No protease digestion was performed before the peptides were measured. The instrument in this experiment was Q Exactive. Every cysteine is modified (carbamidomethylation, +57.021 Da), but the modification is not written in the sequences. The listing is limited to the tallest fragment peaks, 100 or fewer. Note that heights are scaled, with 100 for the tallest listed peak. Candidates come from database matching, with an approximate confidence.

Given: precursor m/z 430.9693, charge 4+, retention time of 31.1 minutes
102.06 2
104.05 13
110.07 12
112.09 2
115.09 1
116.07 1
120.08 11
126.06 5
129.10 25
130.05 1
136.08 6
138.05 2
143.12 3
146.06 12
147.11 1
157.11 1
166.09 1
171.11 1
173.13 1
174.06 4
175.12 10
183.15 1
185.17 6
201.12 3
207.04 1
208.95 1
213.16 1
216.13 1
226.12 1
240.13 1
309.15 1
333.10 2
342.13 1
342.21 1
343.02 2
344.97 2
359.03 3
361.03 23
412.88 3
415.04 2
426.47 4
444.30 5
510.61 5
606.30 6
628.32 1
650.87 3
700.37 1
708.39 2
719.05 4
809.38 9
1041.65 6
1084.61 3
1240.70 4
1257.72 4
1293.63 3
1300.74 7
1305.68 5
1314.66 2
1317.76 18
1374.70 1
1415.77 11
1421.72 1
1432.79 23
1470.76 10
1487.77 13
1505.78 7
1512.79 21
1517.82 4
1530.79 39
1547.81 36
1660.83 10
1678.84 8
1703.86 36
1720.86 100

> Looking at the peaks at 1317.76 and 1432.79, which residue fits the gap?
The gap comes to 115.03. The residue that fits is aspartate (D), residue mass 115.03.

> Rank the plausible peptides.
(ac)-MDDFERRRELRR (confidence 90%)

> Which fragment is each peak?
y(1) = 175.12 | y(3) = 444.30 | y(7) = 1041.65 | y(9) = 1317.76 | y(10) = 1432.79 | y(11) = 1547.81 | b(1) = 174.06 | y(1)-18 = 157.11 | y(9)-17 = 1300.74 | y(9)-17^2 = 650.87 | y(10)-17 = 1415.77 | y(10)-17^2 = 708.39 | y(11)-17 = 1530.79 | a(1) = 146.06 | p-18^4 = 426.47 | p = 1720.86 | E immonium = 102.06 | M immonium = 104.05 | R-17 immonium = 112.09 | F immonium = 120.08

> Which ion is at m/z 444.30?
Ion: y(3). m/z: 444.30. Corresponds to the last 3 residues (LRR), charge 1+.

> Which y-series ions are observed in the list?
y1, y3, y7, y9, y10 and y11.

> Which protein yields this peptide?
Caldesmon 1 (Cald1, E9QA15), residues 1 to 12.

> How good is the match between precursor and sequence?
A theoretical m/z of 430.9720 puts the error at -6.2 ppm.